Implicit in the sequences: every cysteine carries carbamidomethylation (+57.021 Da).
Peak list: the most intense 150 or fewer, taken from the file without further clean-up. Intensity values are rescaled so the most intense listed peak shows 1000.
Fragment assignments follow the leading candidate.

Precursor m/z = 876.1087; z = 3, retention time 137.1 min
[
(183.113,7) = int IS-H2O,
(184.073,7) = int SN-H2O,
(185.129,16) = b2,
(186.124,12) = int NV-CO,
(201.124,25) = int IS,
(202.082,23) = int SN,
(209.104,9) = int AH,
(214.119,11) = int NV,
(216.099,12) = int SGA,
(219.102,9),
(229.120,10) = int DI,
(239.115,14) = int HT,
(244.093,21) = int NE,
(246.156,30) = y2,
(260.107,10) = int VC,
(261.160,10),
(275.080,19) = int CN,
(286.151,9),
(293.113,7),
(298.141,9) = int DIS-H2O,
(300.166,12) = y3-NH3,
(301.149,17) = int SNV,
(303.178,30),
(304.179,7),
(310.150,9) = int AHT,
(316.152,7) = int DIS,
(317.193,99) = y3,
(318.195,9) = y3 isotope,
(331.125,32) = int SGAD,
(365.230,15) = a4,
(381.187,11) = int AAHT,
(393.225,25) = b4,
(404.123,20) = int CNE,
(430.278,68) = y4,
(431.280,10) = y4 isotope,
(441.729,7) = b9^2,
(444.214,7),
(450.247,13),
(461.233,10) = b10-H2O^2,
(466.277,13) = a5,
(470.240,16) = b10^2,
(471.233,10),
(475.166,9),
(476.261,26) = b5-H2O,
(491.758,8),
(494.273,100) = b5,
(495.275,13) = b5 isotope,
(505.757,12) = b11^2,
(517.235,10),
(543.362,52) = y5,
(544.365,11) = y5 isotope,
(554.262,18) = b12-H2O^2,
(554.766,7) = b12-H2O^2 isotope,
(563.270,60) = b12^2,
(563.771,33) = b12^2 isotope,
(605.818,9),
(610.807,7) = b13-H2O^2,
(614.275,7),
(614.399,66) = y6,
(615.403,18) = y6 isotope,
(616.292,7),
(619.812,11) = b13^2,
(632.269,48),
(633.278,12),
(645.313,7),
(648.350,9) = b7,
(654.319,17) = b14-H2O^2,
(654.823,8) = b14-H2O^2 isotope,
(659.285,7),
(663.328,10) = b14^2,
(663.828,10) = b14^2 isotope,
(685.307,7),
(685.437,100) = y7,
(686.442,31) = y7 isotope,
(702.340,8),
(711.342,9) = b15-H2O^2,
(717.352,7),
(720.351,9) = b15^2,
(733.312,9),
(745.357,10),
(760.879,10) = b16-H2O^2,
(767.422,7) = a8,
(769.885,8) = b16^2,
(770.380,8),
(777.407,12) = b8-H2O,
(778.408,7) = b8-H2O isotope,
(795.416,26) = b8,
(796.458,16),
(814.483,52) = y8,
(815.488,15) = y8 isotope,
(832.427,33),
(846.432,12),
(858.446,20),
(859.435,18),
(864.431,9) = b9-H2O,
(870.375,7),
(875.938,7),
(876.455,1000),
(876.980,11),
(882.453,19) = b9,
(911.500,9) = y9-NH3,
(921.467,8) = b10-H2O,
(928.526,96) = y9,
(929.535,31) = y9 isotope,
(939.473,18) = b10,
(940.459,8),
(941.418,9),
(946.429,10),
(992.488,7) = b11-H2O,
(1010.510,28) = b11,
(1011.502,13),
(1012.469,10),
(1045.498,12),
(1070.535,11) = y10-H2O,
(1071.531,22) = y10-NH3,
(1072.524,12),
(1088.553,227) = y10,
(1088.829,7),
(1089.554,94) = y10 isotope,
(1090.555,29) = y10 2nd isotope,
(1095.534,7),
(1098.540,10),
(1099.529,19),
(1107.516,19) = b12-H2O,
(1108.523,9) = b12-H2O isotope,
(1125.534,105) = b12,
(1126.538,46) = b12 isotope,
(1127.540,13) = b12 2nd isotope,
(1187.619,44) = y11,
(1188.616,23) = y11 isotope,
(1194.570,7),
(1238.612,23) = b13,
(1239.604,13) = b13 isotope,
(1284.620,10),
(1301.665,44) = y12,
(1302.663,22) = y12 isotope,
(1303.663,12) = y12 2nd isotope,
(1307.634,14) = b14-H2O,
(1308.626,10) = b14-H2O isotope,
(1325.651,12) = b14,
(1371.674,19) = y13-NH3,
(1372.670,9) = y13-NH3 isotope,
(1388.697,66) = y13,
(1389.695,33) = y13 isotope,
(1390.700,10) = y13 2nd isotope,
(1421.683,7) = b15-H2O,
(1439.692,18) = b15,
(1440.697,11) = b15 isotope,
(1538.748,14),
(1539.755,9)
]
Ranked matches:
* LAAHTPGFSGADISNVCNEAALIAAR: near certain
Modified residues: only the fixed ones
Chemical formula: C112H180N34O37S
Precursor error: +2.8 ppm
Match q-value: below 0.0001
Species: Caenorhabditis elegans
Order taken from the database: L1-A2, A3-H4, P6-G7, A25-R26

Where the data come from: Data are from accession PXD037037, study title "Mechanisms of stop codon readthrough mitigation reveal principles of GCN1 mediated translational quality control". Organisms in this study: Caenorhabditis elegans and Homo sapiens. The protease here was trypsin. How were the spectra acquired? On Q Exactive HF, using HCD.